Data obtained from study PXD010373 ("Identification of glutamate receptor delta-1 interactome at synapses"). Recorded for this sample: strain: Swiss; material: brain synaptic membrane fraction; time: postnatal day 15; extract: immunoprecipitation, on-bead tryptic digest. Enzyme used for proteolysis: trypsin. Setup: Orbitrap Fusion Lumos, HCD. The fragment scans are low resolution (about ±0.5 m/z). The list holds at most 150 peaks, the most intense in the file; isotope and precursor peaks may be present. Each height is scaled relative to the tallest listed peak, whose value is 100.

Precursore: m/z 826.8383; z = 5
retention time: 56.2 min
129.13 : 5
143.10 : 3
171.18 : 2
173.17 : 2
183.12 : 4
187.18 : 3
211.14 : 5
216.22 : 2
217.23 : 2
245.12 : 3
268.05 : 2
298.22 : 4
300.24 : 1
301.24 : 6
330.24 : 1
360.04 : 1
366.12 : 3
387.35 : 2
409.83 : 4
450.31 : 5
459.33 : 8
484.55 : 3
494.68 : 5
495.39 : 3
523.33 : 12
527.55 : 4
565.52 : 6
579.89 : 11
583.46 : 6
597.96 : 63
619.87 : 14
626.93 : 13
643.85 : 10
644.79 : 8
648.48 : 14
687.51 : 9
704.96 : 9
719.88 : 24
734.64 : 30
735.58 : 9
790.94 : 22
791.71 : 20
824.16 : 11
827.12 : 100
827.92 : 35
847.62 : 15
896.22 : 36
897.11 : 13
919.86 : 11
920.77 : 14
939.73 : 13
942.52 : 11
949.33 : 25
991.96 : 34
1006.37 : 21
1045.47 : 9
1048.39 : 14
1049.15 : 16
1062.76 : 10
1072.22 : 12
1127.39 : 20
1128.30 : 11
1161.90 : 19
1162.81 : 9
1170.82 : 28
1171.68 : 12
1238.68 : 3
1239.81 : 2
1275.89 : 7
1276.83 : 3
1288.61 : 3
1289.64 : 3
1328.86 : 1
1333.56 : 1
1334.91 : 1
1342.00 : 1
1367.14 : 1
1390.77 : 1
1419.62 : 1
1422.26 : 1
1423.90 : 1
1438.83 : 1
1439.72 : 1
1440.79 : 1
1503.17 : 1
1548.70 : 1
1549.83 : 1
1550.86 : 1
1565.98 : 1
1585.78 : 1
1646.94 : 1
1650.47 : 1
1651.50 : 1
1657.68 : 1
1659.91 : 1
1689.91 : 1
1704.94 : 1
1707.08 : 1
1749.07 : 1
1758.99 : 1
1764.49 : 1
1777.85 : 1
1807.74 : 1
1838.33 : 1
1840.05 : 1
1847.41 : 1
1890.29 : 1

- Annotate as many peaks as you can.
  129.13  y1-H2O
187.18  y2-NH3
211.14  b2-H2O
301.24  y3
366.12  b3
409.83  b7(2+)
459.33  b8(2+)
494.68  b9(2+)
523.33  b10(2+)
579.89  b11(2+)
583.46  y11(2+)
643.85  b12(2+)
687.51  b13(2+)
734.64  y14(2+)
790.94  y15(2+)
847.62  y16(2+)
896.22  y17(2+)
919.86  y26(3+)
939.73  y18(2+)
949.33  y27(3+)
991.96  y28(3+)
1006.37  b19(2+)
1045.47  b10
1048.39  y30(3+)
1062.76  b20(2+)
1072.22  y31(3+)
1127.39  b21(2+)
1170.82  b22(2+)
1275.89  b24(2+)
1419.62  b27(2+)

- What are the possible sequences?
    VEHHDLSVAGLQSPDRVLGLESPLISSKPQSHSLNTPGK (confident, 99%)

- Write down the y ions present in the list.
  y3, y11, y14, y15, y16, y17, y18, y26, y27, y28, y30 and y31.

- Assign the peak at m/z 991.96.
  Peak at m/z 991.96, assigned y28(3+): the last 28 residues (QSPDRVLGLESPLISSKPQSHSLNTPGK), charge 3+.

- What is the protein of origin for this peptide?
  Rho guanine nucleotide exchange factor 12 (Arhgef12, Q8R4H2), residues 1164 to 1202.

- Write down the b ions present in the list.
  b3, b7, b8, b9, b10, b11, b12, b13, b19, b20, b21, b22, b24 and b27.